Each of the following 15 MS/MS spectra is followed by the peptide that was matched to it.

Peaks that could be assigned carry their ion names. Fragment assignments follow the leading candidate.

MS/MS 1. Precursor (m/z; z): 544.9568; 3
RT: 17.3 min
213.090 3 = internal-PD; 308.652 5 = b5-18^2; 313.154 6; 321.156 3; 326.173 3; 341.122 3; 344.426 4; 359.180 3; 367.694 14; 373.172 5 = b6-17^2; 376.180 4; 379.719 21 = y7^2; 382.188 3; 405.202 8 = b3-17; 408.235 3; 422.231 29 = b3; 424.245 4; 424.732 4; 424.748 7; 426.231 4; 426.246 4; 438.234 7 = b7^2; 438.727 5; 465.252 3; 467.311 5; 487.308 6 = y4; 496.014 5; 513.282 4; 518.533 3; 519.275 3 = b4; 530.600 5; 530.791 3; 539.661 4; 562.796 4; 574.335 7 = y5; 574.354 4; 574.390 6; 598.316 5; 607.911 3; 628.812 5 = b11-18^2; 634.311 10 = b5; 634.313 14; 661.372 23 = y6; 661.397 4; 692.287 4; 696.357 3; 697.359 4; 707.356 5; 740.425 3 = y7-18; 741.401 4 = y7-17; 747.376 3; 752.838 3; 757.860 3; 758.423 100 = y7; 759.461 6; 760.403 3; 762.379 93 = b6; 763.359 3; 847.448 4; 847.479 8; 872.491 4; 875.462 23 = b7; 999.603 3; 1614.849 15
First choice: RQHPDQIPSSQIAR, confident
Elemental formula: C68H113N25O22; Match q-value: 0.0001; Neutral mass: 1631.849 Da

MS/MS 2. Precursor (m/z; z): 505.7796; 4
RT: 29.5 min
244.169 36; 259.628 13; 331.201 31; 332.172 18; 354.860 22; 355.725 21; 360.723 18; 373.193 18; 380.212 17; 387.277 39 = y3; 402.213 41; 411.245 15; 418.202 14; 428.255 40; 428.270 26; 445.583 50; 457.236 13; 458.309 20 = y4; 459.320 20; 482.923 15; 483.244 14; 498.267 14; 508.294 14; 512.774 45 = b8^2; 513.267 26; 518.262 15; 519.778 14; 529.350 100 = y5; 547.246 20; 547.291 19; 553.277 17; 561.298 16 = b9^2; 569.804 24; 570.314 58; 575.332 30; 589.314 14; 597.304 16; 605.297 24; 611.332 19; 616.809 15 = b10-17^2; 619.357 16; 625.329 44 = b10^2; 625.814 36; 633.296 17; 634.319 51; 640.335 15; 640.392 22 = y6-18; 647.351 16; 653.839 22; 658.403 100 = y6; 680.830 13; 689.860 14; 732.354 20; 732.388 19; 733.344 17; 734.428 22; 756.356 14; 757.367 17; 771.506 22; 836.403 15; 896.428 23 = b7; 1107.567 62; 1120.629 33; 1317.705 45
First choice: [Gln->pyro-Glu]-QRVEEDRKPQIEAAIVR, fairly confident
Elemental formula: C86H146N28O28; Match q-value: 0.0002; Neutral mass: 2019.089 Da

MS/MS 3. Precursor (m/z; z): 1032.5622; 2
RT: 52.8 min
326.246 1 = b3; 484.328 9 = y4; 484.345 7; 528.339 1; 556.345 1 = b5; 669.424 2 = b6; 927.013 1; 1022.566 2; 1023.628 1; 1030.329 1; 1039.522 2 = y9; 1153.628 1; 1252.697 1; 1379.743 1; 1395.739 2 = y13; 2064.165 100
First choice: LVLETLGSVLHSESDPLVR, fairly confident
Elemental formula: C91H154N24O30; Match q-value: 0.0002; Neutral mass: 2063.110 Da

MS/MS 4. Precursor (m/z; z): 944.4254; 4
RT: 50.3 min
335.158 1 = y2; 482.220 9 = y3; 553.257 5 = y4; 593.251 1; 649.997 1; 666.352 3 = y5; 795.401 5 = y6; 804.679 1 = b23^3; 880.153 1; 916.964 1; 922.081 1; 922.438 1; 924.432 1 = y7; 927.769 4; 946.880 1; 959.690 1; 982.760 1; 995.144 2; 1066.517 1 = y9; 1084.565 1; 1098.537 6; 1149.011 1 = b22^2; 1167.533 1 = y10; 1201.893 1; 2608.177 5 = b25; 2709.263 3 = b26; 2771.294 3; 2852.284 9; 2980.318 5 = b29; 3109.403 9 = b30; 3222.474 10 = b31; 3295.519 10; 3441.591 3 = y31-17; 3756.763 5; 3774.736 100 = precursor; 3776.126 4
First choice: GSDGEAHRESTGTVTTTDDHIEDPVTAAEEIAFC[Carbamidomethyl]R, fairly confident
Elemental formula: C154H240N46O63S; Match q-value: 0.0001; Neutral mass: 3773.672 Da

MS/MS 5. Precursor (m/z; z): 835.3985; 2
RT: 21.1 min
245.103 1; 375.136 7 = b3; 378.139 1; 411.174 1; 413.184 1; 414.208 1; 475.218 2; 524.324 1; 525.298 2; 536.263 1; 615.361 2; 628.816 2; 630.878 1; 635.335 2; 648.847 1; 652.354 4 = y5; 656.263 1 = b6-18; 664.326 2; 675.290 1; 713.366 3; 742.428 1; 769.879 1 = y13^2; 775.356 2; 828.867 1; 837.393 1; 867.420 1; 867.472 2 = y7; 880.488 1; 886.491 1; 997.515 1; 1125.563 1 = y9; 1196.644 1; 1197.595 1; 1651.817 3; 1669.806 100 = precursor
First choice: MNEVAEESKQVSYR, fairly confident
Elemental formula: C69H112N20O26S; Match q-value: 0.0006; Neutral mass: 1668.782 Da

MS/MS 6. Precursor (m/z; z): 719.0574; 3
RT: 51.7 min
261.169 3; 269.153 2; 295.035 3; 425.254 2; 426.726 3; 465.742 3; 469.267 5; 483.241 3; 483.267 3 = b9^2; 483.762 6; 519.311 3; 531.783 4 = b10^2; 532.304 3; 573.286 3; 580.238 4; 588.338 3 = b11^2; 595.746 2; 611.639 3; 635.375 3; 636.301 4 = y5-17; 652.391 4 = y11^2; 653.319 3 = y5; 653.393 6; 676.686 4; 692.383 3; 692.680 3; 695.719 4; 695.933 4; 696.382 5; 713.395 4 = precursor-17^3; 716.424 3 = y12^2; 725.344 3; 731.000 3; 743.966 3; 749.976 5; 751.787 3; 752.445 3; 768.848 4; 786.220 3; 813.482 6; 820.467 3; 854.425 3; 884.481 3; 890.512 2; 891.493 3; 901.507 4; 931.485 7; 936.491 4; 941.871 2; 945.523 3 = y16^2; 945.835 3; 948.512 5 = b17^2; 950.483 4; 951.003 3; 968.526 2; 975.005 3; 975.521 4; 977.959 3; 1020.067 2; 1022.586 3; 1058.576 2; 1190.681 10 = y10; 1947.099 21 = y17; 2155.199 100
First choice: AHGEETVKIPLTLIYDDIK, fairly confident
Elemental formula: C98H159N23O31; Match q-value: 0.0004; Neutral mass: 2154.150 Da

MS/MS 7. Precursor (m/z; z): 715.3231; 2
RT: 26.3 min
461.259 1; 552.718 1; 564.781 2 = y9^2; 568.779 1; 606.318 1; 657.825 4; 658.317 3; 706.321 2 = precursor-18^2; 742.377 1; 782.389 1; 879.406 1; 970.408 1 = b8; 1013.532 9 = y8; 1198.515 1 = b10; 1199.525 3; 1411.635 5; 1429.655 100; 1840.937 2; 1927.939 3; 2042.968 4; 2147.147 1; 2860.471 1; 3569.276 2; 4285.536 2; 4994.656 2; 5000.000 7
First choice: DADDARYYLDGR, fairly confident
Elemental formula: C60H88N18O23; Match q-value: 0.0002; Neutral mass: 1428.632 Da

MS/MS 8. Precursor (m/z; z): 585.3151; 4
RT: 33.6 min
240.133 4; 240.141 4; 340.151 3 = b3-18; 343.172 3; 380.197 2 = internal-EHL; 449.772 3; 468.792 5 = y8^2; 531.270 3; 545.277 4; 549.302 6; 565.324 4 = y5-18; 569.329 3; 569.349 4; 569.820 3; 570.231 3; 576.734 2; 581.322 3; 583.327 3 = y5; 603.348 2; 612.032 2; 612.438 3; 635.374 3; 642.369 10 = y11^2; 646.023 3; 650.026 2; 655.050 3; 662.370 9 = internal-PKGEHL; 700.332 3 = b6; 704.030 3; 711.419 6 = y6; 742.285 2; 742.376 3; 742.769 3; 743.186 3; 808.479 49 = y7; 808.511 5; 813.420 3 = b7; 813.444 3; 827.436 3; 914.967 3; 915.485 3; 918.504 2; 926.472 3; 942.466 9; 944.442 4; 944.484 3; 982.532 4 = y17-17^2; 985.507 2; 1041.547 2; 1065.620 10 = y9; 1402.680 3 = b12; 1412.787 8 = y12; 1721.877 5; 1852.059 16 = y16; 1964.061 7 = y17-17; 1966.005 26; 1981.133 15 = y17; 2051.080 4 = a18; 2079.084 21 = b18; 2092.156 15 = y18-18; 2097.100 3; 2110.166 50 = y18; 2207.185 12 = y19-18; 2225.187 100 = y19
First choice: IDEEGRIIEFAEKPKGEHLK, confident
Elemental formula: C104H168N28O33; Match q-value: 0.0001; Neutral mass: 2337.231 Da

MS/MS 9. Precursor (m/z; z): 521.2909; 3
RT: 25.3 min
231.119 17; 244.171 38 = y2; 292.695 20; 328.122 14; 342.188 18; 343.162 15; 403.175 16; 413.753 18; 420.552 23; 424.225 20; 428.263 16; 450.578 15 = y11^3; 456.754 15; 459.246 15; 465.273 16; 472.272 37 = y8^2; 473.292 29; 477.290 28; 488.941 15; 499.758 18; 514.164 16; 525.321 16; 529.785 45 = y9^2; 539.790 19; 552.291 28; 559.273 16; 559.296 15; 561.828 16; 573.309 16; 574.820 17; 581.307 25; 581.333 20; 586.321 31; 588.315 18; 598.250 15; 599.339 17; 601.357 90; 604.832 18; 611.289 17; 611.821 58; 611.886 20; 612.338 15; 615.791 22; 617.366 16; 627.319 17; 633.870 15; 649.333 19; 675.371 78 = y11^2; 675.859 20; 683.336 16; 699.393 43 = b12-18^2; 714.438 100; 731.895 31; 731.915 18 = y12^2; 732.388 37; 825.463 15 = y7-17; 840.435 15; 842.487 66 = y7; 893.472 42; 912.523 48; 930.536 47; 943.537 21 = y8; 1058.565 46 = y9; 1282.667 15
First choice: VLKYDTEAERLPK, fairly confident
Elemental formula: C70H116N18O22; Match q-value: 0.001; Neutral mass: 1560.851 Da

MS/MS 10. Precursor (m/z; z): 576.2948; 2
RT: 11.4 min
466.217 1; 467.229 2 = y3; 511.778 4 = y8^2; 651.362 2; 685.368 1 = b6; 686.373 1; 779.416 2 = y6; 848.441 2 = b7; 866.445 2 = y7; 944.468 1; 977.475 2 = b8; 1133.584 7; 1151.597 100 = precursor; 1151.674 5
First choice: ERSQALYER, fairly confident
Elemental formula: C48H78N16O17; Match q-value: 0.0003; Neutral mass: 1150.575 Da

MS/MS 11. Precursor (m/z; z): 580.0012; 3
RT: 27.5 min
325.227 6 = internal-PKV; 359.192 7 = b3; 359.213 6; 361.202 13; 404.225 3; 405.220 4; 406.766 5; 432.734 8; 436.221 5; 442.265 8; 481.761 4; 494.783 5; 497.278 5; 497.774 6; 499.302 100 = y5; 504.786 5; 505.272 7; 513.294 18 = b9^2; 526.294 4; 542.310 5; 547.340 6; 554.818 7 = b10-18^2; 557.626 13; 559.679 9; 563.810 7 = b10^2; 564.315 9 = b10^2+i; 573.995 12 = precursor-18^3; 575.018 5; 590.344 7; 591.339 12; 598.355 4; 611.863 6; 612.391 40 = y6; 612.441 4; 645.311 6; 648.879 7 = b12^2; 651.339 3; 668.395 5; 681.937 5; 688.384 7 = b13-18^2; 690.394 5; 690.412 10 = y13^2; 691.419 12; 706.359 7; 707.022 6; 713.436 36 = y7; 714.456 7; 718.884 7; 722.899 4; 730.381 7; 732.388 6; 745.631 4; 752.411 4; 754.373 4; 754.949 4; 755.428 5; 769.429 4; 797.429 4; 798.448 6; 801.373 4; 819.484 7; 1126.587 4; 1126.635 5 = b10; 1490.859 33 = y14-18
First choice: TKEPKVENVTLGPAVR, fairly confident
Elemental formula: C76H132N22O24; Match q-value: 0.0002; Neutral mass: 1736.982 Da

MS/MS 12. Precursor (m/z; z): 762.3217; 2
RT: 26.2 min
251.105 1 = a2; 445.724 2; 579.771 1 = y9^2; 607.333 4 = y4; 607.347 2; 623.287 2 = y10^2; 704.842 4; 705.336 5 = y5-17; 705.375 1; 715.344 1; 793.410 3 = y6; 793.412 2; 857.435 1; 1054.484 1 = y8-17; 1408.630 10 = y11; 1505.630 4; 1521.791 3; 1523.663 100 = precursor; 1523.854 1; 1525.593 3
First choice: DYSSYDADFRER, fairly confident
Elemental formula: C65H90N18O25; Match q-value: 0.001; Neutral mass: 1522.629 Da

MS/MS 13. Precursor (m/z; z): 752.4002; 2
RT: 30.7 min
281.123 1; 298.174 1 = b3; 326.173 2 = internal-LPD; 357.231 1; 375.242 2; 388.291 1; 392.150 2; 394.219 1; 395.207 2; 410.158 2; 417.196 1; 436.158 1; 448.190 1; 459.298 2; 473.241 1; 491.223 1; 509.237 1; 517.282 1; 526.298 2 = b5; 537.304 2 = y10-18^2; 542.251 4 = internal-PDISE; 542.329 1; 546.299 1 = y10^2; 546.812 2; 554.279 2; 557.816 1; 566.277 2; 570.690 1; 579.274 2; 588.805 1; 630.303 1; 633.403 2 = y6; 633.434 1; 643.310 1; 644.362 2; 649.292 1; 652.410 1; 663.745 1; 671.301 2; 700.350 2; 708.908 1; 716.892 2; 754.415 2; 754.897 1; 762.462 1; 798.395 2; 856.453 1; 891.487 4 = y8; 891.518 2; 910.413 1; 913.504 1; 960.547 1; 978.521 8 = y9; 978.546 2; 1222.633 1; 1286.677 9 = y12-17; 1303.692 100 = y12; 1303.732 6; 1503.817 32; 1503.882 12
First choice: SLPDISEEKIGTSK, fairly confident
Elemental formula: C64H110N16O25; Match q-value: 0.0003; Neutral mass: 1502.786 Da

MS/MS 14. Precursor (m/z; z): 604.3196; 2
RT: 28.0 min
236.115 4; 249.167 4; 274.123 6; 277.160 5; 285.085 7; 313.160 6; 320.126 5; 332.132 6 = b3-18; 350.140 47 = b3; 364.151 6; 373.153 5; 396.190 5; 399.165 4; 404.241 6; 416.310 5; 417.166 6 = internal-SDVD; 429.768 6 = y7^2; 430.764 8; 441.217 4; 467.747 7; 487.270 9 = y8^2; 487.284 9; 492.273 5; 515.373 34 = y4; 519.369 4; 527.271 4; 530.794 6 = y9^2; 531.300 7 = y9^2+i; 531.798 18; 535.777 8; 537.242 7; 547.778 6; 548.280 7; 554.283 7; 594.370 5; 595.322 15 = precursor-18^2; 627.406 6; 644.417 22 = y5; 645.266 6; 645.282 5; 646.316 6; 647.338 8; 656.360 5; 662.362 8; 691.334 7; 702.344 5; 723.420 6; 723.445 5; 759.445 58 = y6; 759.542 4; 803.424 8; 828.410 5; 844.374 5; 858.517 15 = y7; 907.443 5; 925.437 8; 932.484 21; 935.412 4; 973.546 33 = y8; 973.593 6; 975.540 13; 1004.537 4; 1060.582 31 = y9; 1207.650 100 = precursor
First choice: FSDVDEVIKR, confident
Elemental formula: C53H86N14O18; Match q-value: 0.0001; Neutral mass: 1206.625 Da

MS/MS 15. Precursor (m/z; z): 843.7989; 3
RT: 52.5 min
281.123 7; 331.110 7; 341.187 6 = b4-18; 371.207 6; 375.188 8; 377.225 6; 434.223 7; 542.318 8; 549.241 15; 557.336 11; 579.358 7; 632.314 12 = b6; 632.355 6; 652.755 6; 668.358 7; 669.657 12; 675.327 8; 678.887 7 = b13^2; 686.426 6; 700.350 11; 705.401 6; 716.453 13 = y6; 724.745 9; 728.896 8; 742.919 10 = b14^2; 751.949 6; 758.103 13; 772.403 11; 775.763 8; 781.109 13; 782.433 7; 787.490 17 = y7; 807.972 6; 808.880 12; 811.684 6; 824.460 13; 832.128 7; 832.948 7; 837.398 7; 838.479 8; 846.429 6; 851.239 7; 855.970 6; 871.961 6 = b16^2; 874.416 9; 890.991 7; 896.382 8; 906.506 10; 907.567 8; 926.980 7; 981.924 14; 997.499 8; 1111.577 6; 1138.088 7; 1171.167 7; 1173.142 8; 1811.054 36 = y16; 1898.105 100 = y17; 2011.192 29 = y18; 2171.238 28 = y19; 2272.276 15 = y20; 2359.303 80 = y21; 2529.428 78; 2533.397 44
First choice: AVSTC[Carbamidomethyl]LSPLVLSKQEEAPALFLR, fairly confident
Elemental formula: C113H189N29O34S; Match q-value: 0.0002; Neutral mass: 2528.375 Da

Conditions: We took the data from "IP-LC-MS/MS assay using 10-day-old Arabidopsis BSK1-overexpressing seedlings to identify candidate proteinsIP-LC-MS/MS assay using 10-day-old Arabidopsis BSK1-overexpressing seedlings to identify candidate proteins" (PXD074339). Taxonomy: Arabidopsis thaliana. The study seeks proteins that interact with the kinase BSK1 in Arabidopsis. Experimental condition: material: seedlings; time: 10 days; extract: anti-GFP immunoprecipitation. Digestion was done with trypsin. The mass spectrometer used was timsTOF Pro, with CID as the fragmentation method.